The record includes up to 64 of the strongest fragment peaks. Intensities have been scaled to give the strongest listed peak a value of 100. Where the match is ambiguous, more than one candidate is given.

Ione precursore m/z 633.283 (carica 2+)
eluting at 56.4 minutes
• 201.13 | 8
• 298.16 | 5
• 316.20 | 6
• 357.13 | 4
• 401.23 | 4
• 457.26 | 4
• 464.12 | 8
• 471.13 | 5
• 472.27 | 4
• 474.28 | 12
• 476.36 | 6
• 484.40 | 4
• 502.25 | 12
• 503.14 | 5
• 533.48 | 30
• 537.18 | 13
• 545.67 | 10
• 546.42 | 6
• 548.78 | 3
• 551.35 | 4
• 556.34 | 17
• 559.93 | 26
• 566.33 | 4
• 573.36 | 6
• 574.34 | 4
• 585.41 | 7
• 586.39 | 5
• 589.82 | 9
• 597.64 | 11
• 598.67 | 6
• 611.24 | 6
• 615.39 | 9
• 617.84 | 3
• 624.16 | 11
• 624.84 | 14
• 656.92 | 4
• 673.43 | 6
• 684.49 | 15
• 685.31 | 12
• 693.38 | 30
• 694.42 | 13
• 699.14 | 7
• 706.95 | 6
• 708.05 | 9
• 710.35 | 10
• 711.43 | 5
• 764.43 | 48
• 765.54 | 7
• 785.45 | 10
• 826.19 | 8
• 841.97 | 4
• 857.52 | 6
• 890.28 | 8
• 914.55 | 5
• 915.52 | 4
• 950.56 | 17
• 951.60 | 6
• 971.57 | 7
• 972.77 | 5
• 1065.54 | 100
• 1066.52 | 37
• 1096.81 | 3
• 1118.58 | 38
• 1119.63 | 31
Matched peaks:
mz,ion
556.34,y5
693.38,y6 +H
764.43,y7 +A
950.56,y8 +W
1065.54,y9 +D
533.48,y9++
589.82,y10++ +L
201.13,b2 +SL
316.20,b3 +D
502.25,b4 +W
573.36,b5 +A
710.35,b6 +H
857.52,b7 +F
914.55,b8 +G
971.57,b9 +G
1118.58,b10 +F
559.93,b10++
298.16,b3-H2O
484.40,b4-H2O
474.28,a4
624.16,prec-H2O++
503.14,b4 iso1
694.42,y6 iso1
711.43,b6 iso1
765.54,y7 iso1
951.60,y8 iso1
972.77,b9 iso1
1066.52,y9 iso1
1119.63,b10 iso1
Candidate: SLDWAHFGGFE
Confidence in the match: near certain
Other possibilities: none found
Modified residues: none; Theoretical neutral mass: 1264.5513 Da; Share of listed intensity explained: 68%; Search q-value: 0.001; Precursor neutral mass: 1264.551 Da; Stretches of unproven order: none

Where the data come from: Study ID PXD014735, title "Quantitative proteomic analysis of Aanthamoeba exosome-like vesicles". Species of origin: Acanthamoeba castellanii. Sample conditions: strain: ATCC 30010; material: extracellular vesicles from culture supernatant; medium: PYG medium (proteose peptone yeast extract glucose); extract: exosome-like vesicle protein, trypsin digest, desalted. Peptides were generated by digestion with trypsin. MS2 spectra: CID, acquired on LTQ Orbitrap. Fragment masses are of low resolution, good to about 0.5 m/z.